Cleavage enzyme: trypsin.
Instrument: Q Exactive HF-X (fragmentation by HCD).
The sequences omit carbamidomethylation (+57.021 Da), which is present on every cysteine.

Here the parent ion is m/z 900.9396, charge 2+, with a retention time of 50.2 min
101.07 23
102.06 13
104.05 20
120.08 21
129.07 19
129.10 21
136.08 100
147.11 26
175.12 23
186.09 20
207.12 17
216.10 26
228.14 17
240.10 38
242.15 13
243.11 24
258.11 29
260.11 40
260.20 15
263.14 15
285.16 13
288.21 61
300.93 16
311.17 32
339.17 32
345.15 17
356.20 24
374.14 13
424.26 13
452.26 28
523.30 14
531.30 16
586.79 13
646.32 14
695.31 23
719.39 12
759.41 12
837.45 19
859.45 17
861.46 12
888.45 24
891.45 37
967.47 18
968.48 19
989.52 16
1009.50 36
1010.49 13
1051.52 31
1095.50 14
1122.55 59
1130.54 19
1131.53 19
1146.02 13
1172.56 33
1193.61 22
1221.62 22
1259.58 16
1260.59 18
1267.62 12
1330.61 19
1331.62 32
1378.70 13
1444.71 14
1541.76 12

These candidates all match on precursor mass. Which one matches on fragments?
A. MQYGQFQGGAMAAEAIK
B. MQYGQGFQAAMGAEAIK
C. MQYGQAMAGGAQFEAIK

Candidate B.

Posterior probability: 0.99
Peaks accounted for: 147.11 (y1), 260.20 (y2), 719.39 (y7), 861.46 (y9), 989.52 (y10), 1193.61 (y12), 1378.70 (y14), 1541.76 (y15), 260.11 (b2), 129.10 (y1-18), 240.10 (int. GAE-18), 243.11 (int. GQG), 258.11 (int. GAE), 101.07 (immonium Q), 102.06 (immonium E), 104.05 (immonium M), 120.08 (immonium F), 136.08 (immonium Y)